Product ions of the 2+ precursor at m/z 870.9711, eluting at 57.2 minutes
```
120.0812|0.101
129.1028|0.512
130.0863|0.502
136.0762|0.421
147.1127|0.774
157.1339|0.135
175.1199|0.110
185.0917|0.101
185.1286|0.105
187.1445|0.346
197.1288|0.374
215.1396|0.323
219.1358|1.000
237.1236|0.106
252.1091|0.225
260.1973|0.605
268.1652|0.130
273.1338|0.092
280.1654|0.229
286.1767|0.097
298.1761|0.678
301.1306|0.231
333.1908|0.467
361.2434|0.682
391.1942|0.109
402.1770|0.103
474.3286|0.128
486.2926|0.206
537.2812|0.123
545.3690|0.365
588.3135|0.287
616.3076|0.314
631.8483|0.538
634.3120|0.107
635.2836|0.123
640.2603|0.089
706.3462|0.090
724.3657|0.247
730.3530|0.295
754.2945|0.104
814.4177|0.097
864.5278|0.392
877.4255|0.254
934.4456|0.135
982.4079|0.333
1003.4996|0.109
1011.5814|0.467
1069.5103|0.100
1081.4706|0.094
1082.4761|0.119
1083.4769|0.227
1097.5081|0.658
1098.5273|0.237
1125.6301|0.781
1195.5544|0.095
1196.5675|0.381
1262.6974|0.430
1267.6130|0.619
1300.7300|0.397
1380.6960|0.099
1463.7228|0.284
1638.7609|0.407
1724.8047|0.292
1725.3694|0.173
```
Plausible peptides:
#1 ITTYHNFGYVALTIK	99%
Modifications: none | Elemental formula: C83H125N19O22 | Calculated monoisotopic mass: 1739.9247 Da | Cleavages seen: 13 of 14 | Protein match: Titin (sls, Q9I7U4) | Location: 939-953
Assigned peaks:
```
120.0812|0.101 [F immonium]
129.1028|0.512 [y1-H2O]
130.0863|0.502 [y1-NH3]
136.0762|0.421 [Y immonium]
147.1127|0.774 [y1]
157.1339|0.135 [int. AL-CO]
175.1199|0.110 [?]
185.0917|0.101 [?]
185.1286|0.105 [int. AL]
187.1445|0.346 [a2]
197.1288|0.374 [b2-H2O]
215.1396|0.323 [b2]
219.1358|1.000 [?]
237.1236|0.106 [?]
252.1091|0.225 [int. HN]
260.1973|0.605 [y2]
268.1652|0.130 [int. ALT-H2O]
273.1338|0.092 [int. YH-CO]
280.1654|0.229 [?]
286.1767|0.097 [int. ALT]
298.1761|0.678 [b3-H2O]
301.1306|0.231 [int. YH]
333.1908|0.467 [?]
361.2434|0.682 [y3]
391.1942|0.109 [?]
402.1770|0.103 [int. TYH]
474.3286|0.128 [y4]
486.2926|0.206 [?]
537.2812|0.123 [?]
545.3690|0.365 [y5]
588.3135|0.287 [a5]
616.3076|0.314 [b5]
631.8483|0.538 [y11++]
634.3120|0.107 [b11++]
635.2836|0.123 [?]
640.2603|0.089 [?]
706.3462|0.090 [?]
724.3657|0.247 [?]
730.3530|0.295 [b6]
754.2945|0.104 [?]
814.4177|0.097 [y14++]
864.5278|0.392 [y8]
877.4255|0.254 [b7]
934.4456|0.135 [b8]
982.4079|0.333 [?]
1003.4996|0.109 [?]
1011.5814|0.467 [y9]
1069.5103|0.100 [a9]
1081.4706|0.094 [?]
1082.4761|0.119 [?]
1083.4769|0.227 [?]
1097.5081|0.658 [b9]
1098.5273|0.237 [?]
1125.6301|0.781 [y10]
1195.5544|0.095 [?]
1196.5675|0.381 [b10]
1262.6974|0.430 [y11]
1267.6130|0.619 [b11]
1300.7300|0.397 [?]
1380.6960|0.099 [b12]
1463.7228|0.284 [b13-H2O]
1638.7609|0.407 [?]
1724.8047|0.292 [?]
1725.3694|0.173 [?]
```

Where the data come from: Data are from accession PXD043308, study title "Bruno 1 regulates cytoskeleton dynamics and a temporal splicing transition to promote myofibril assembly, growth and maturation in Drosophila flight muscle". Sample organism: Drosophila melanogaster. Experimental condition: material: flight muscle. The protein sample was treated with trypsin for digestion. Instrument: Q Exactive HF (fragmentation by HCD).